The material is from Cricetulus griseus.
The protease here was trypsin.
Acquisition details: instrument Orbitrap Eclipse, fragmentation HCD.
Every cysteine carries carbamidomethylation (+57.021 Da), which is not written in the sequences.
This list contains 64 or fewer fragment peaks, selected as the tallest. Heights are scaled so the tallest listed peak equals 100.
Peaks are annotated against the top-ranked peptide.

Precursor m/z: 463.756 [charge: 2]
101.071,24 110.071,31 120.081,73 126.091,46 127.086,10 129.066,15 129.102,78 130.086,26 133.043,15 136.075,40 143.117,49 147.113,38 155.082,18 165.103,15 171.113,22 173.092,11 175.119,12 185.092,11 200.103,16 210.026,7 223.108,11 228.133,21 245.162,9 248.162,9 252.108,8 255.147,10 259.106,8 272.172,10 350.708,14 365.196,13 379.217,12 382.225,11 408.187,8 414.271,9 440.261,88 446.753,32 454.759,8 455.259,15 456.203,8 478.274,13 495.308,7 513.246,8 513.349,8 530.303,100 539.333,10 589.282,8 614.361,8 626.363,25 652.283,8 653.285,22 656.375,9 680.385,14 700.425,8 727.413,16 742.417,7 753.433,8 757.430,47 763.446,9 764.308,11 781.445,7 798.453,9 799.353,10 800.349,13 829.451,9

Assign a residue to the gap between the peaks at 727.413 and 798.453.
It works out to 71.040, which fits alanine (A) (residue mass 71.037).

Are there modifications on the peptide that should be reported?
No, none.

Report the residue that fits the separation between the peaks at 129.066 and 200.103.
The difference is 71.037, which corresponds to alanine (A), residue mass 71.037.

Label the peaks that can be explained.
175.119 = y1 | 272.172 = y2 | 440.261 = y4 | 539.333 = y5 | 626.363 = y6 | 727.413 = y7 | 798.453 = y8 | 129.066 = b2 | 200.103 = b3 | 255.147 = y2-NH3 | 101.071 = a2 | 454.759 = parent-H2O^2+

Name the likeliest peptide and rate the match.
1. GAATSVPAPR (99%)